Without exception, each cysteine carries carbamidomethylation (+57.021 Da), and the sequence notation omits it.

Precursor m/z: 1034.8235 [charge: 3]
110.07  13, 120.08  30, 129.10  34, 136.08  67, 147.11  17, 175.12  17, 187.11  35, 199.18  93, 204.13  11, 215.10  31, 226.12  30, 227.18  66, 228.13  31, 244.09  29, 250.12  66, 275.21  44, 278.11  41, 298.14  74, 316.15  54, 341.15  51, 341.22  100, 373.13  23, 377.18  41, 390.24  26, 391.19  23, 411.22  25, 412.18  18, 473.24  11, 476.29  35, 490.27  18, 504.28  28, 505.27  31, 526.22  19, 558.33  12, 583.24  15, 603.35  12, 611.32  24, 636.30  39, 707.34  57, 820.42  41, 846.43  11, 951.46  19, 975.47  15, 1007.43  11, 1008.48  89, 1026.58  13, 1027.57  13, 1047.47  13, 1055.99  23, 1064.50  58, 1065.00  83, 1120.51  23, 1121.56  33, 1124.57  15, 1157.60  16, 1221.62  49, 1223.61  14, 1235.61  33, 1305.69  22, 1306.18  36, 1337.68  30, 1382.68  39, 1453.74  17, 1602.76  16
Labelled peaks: 147.11 [y1 +K], 275.21 [y2 +K], 390.24 [y3 +D], 505.27 [y4 +D], 636.30 [y5 +M], 707.34 [y6 +A], 820.42 [y7 +L], 951.46 [y8 +M], 1008.48 [y9 +G], 1121.56 [y10 +L], 1235.61 [y11 +N], 1382.68 [y12 +F], 1602.76 [y14 +GY], 1064.50 [y19++], 227.18 [b2 +LL], 341.22 [b3 +N], 504.28 [b4 +Y], 603.35 [b5 +V], 846.43 [b7 +NE], 975.47 [b8 +E], 129.10 [y1-H2O], 187.11 [y3-NH3++], 1055.99 [y19-NH3++], 1120.51 [y20-NH3++], 199.18 [a2], 476.29 [a4], 226.12 [internal PQ], 228.13 [internal LN], 244.09 [internal NE], 250.12 [internal NY-CO], 278.11 [internal NY], 341.15 [internal PQD], 373.13 [internal NEE], 377.18 [internal NYV], 490.27 [internal LNYV], 526.22 [internal PQDAN], 583.24 [internal PQDANG], 120.08 [Imm-F], 136.08 [Imm-Y]
First choice: LLNYVNEEPQDANGYFNLGMLAMDDKK
Certainty: 99%
Modified residues: none; Precursor error: +0.4 ppm; Matched intensity: 70%; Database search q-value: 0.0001; Taxon: Mus musculus; Precursor neutral mass: 3101.449 Da; Order not shown by the fragments: N6-E7, P9-N13, G14-Y15

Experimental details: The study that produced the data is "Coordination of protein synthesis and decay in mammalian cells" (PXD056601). Material from Mus musculus was analysed. Proteins were cut into peptides with trypsin. Acquisition: HCD on Orbitrap Exploris 480.